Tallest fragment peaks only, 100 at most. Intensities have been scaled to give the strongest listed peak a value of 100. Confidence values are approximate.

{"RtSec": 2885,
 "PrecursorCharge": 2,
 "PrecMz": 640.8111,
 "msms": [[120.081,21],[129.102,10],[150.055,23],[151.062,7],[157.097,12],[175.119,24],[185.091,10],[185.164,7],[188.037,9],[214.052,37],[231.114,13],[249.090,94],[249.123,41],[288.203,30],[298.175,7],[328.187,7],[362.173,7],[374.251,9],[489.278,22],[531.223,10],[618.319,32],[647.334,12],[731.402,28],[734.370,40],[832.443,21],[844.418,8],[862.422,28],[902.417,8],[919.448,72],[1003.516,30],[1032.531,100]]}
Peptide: TM[Oxidation]LGRC[Carbamidomethyl]HHPR 0.80; else something unlisted 0.20
Precursor neutral mass: 1279.608 Da
Fragment matches: 175.119 y1; 185.091 b2-CH4SO; 249.090 b2; 298.175 b3-CH4SO; 362.173 b3; 862.422 y6; 902.417 y7-NH3; 919.448 y7; 1032.531 y8

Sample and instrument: The sample was digested using trypsin. Mass spectrometer: Q Exactive Plus.